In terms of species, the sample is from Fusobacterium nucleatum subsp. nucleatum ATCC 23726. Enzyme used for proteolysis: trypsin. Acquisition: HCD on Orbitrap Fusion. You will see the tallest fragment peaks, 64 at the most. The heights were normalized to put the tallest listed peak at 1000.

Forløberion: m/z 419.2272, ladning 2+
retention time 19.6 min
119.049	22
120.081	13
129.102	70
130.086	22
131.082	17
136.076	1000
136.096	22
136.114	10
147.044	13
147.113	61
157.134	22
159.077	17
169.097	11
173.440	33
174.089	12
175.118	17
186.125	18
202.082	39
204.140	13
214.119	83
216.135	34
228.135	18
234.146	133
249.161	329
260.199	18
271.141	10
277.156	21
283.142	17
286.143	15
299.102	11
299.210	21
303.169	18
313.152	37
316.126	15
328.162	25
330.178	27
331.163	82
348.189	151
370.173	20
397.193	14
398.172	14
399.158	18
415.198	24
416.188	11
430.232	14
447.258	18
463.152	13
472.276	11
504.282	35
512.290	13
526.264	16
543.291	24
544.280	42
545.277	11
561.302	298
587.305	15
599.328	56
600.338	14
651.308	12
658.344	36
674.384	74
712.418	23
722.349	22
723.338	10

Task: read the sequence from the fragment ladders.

A neutral mass of 836.440 Da follows from the precursor at m/z 419.2272 with charge 2+.

From the C-terminus, the y series, with water plus one proton (19.018) as its origin:
y1 147.113: +128.095 = K
y2 234.146: +87.033 = S
y3 348.189: +114.043 = N
y4 447.258: +99.069 = V
y5 504.282: +57.024 = G
y6 561.302: +57.020 = G
y7 674.384: +113.082 = L/I
Between the last y ion and the whole peptide (MH+): 163.06 = Y

The peptide matched here is YLGGVNSK; its mass is calculated as 836.439 Da. The steps do not tell L from I, so the letters chosen there are not shown by the ladders.

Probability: 0.99
Fragment annotation: Y immonium at 136.08, a2 at 249.16, y6 at 561.30, y3 at 348.19, y2 at 234.15, int VN at 214.12, y3-NH3 at 331.16, y7 at 674.38, y1-H2O at 129.10, y1 at 147.11, y6-NH3 at 544.28, int NS at 202.08, y5 at 504.28, y2-H2O at 216.14, y3-H2O at 330.18, int GGVN at 328.16, y6-H2O at 543.29, y1-NH3 at 130.09, b2 at 277.16, int LGG at 228.14, y4 at 447.26, int VN-CO at 186.13, y4-NH3 at 430.23, int NS-CO at 174.09, int GVN at 271.14